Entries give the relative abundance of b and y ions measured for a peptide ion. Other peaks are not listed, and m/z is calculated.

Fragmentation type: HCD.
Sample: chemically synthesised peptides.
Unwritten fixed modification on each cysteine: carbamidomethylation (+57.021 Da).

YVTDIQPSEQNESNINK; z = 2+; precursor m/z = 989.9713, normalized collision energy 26
147.1128 1 y1
261.1557 7 y2
263.1390 14 b2
364.1867 5 b3
374.2398 2 y3
479.2137 25 b4
488.2827 2 y4
575.3148 6 y5
592.2977 18 b5
630.2968 6 y11(2+)
694.3260 4 y12(2+)
704.3574 3 y6
720.3563 15 b6
818.4003 4 y7
858.9054 3 y15(2+)
946.4589 4 y8
1075.5015 3 y9
1162.5334 4 y10
1259.5862 100 y11
1387.6448 15 y12
1500.7289 4 y13
1615.7559 2 y14
1716.8035 3 y15

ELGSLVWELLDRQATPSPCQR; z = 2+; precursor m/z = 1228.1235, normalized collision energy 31
175.1190 21 y1
303.1775 5 y2
560.2609 13 y4
599.3399 11 b6
600.7988 100 y10(2+)
744.3458 29 y6
771.3963 26 y13(2+)
845.3934 13 y7
914.4618 5 b8
916.4305 11 y8
928.9572 3 y15(2+)
978.4915 3 y16(2+)
1044.4891 13 y9
1107.0602 5 y19(2+)
1163.6023 18 y20(2+)
1200.5902 53 y10
1255.6569 21 b11
1711.9014 5 b15

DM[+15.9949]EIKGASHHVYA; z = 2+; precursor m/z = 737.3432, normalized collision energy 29
253.1183 7 y2
263.0696 17 b2
352.1867 3 y3
392.1122 36 b3
485.2487 3 y9(2+)
489.2456 18 y4
505.1963 9 b4
541.7907 3 y10(2+)
561.7535 92 b10(2+)
606.3120 6 y11(2+)
611.2877 100 b11(2+)
626.3045 7 y5
679.8297 17 y12(2+)
692.8193 41 b12(2+)
713.3365 4 y6
761.3498 5 b7
784.3737 3 y7
841.3951 22 y8
969.4901 20 y9
985.4407 36 b9
1082.5741 6 y10
1122.4996 5 b10
1211.6167 3 y11

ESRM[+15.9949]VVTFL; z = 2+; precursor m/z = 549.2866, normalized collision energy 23
132.1019 25 y1
279.1703 69 y2
359.6812 4 b6(2+)
380.2180 26 y3
410.2051 19 b7(2+)
479.2864 4 y4
483.7393 24 b8(2+)
619.2868 9 b5
718.3552 72 b6
819.4029 100 b7
966.4713 37 b8

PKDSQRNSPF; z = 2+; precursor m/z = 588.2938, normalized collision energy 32
226.1550 21 b2
263.1390 32 y2
341.1819 9 b3
350.1711 4 y3
457.2279 10 b8(2+)
505.7543 12 b9(2+)
539.7675 46 y9(2+)
620.3151 6 y5
712.3737 1 b6
748.3737 6 y6
826.4166 6 b7
835.4057 25 y7
913.4486 22 b8
950.4326 100 y8
1078.5276 18 y9